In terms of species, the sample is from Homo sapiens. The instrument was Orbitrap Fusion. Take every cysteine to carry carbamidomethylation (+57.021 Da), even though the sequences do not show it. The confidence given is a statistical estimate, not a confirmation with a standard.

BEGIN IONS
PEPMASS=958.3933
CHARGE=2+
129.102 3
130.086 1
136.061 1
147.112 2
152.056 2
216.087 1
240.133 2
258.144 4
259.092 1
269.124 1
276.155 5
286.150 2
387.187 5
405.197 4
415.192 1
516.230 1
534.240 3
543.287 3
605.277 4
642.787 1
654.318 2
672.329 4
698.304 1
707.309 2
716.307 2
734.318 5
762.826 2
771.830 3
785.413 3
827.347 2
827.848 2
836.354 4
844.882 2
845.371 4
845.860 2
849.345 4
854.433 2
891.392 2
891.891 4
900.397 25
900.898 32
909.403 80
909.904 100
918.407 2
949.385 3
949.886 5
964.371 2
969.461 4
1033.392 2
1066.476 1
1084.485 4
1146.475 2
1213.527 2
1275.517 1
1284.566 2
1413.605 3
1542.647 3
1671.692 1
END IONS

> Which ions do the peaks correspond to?
parent-H3PO4++ M+1 at 909.904; parent-H3PO4++ at 909.403; parent-NH3++ at 949.886; y2 at 276.155; y6 at 734.318; y3-H2O at 387.187; b14-H3PO4++ at 836.354; y2-H2O at 258.144; b9-H3PO4 at 1084.485; b8-H3PO4 at 969.461; y7 at 849.345; b5 at 672.329; y5 at 605.277; y14-H3PO4++ M+1 at 845.371; y3 at 405.197; b13-H3PO4++ at 771.830; parent-H2O++ at 949.385; b13-H3PO4 at 1542.647; b12-H3PO4 at 1413.605; b6 at 785.413; b4 at 543.287; y4 at 534.240; y1-H2O at 129.102; y1 at 147.112; b12-H3PO4++ at 707.309; b10-H3PO4 at 1213.527; y10-H3PO4 at 1146.475; y14-H3PO4++ at 844.882; y14-H3PO4++ M+2 at 845.860; b7-H3PO4 at 854.433; b11-H3PO4 at 1284.566; y9-H3PO4 at 1033.392; b5-H2O at 654.318; y6-H2O at 716.307; y8 at 964.371; b2 at 286.150; b14-H3PO4 at 1671.692; b2-NH3 at 269.124; y4-H2O at 516.230; y1-NH3 at 130.086; b3 at 415.192; internal EE at 259.092; y11-H3PO4 at 1275.517; b11-H3PO4++ at 642.787

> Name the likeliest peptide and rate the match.
EREKEIS[+79.9663]DDEAEEEK
ID confidence: very high
Runners-up: -